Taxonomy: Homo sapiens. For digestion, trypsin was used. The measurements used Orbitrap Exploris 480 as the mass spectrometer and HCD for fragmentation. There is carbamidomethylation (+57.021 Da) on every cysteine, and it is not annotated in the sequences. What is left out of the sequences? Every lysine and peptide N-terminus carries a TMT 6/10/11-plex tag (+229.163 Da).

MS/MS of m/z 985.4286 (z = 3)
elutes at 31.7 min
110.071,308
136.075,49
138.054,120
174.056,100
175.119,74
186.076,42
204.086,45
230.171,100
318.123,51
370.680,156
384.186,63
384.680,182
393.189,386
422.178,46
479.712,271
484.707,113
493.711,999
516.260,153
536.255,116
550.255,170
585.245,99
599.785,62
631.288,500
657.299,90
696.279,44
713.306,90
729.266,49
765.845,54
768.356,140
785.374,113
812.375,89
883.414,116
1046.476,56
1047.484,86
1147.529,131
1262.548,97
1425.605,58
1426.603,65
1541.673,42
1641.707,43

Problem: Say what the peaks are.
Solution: {"493.711": "b6++", "631.288": "b4", "110.071": "imm(H)", "384.680": "b5++", "550.255": "b7++", "516.260": "b3", "768.356": "b5", "1147.529": "y9", "883.414": "y7", "484.707": "b6-H2O++", "230.171": "intact tag", "585.245": "y4", "1262.548": "y10", "713.306": "y5", "657.299": "b9++", "812.375": "y6", "175.119": "y1", "1426.603": "y11 iso1", "599.785": "b8++", "1425.605": "y11", "1046.476": "y8", "318.123": "y2-NH3", "136.075": "imm(Y)", "422.178": "y3", "696.279": "y5-NH3", "1641.707": "y13"}

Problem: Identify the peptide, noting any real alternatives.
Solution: GNDDHW[+31.9898]IVDTDYDTYAVQYSCR - probable, 90%

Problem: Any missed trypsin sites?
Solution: Count: 0.